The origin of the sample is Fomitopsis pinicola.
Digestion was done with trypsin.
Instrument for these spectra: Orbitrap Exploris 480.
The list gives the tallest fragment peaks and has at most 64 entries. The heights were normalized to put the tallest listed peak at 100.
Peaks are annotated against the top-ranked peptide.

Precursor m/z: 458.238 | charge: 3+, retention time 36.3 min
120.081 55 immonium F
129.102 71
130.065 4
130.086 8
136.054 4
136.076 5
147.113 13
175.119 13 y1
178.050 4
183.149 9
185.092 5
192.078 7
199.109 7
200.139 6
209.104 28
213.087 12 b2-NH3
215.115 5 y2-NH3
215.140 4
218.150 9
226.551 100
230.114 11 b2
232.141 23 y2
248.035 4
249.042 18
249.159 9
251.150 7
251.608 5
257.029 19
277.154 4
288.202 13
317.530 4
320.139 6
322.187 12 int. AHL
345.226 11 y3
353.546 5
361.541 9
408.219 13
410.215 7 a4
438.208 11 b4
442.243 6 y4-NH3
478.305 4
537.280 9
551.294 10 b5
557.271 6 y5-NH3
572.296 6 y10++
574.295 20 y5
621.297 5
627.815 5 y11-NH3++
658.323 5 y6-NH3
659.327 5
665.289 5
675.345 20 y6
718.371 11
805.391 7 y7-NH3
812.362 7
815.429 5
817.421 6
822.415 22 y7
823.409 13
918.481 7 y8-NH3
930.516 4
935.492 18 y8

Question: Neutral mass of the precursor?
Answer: 1371.692 Da; that is (m/z − 1.00728) times 3.

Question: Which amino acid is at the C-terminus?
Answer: Arginine [R].

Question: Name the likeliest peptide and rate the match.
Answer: {"TQAHLFTDNLGR": "high, 99%"}

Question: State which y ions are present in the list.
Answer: y1, y2, y3, y5, y6, y7, y8 and y10.

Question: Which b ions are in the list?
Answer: b2, b4 and b5.

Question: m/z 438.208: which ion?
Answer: Peak m/z 438.208 -> b4: the first 4 residues (TQAH), charge 1+.

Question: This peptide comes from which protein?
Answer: Beta-hexosaminidase (FOMPIDRAFT_1049856, S8E6K6, Fomitopsis schrenkii), residues 65 to 76.